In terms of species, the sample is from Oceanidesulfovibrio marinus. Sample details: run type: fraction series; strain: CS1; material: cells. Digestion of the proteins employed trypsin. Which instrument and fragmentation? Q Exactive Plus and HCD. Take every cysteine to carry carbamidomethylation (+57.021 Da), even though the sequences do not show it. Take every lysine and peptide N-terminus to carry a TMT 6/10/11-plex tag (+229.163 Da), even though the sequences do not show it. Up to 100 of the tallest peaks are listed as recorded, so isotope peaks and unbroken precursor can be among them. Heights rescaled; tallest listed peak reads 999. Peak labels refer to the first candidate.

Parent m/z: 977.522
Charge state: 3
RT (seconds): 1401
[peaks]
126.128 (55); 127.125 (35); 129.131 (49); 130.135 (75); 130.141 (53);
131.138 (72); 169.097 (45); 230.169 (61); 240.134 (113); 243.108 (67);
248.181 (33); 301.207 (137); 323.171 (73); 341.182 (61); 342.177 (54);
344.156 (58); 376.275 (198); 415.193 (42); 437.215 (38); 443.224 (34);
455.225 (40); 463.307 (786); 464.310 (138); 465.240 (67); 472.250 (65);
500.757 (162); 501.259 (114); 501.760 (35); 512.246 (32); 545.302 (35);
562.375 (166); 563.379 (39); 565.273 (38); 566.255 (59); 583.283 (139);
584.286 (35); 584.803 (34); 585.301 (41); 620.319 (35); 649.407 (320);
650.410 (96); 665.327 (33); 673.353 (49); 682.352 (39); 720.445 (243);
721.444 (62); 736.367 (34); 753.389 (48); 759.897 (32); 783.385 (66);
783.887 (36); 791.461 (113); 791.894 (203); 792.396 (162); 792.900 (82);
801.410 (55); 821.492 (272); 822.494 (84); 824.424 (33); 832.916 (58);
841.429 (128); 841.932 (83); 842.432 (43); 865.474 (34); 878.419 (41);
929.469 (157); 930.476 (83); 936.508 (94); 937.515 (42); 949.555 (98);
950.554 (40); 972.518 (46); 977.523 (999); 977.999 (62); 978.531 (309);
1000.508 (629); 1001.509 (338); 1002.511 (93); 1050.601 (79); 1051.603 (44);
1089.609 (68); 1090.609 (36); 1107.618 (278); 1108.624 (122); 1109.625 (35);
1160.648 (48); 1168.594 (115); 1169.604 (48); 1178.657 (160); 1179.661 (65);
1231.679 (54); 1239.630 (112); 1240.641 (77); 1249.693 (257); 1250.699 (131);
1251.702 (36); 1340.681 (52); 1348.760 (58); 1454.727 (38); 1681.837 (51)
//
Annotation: y1 376.275, y2 463.307, y3 562.375, y4 649.407, y5 720.445, y6 821.492, y7 949.555, y8 1050.601, y9 1107.618, y10 1178.657, y11 1249.693, y12 1348.760, b1 301.207, b4 673.353, b5 801.410, b6 929.469, b7 1000.508, b9 1168.594, b10 1239.630, b11 1340.681, b12 1454.727, b14 1681.837, y9-18 1089.609, y10-18 1160.648, y11-18 1231.679, b6-64 865.474, b7-64 936.508, a7 972.518, precursor^3 977.523, AP internal 169.097, APA internal 240.134, NQ internal 243.108, PAAT internal 341.182, NQV internal 342.177, TNQ internal 344.156, ATNQ internal 415.193, TNQV internal 443.224, PAATN internal 455.225, PAATNQ internal 583.283, whole tag 230.169, tag reporter 126.128, tag reporter 127.125, tag reporter 129.131, tag reporter 130.135, tag reporter 130.141, tag reporter 131.138, y2 13C 464.310, y3 13C 563.379, PAATNQ internal 13C 584.286, y4 13C 650.410, y5 13C 721.444, y6 13C 822.494, b6 13C 930.476, b7-64 13C 937.515, y7 13C 950.554, b7 13C 1001.509, b7 13C2 1002.511, y8 13C 1051.603, y9-18 13C 1090.609, y9 13C 1108.624, y9 13C2 1109.625, b9 13C 1169.604, y10 13C 1179.661, b10 13C 1240.641, y11 13C 1250.699, y11 13C2 1251.702
Match: APM(ox)QQQAPAATNQVAAGTQTASVSK
Conf.: 99%
PTMs: oxidation on M3
Intensity explained: 77%
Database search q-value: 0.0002
Taxon: Oceanidesulfovibrio marinus
Observed mass: 2929.544 Da
Residues whose order the peaks leave open: P2-Q4, P8-A9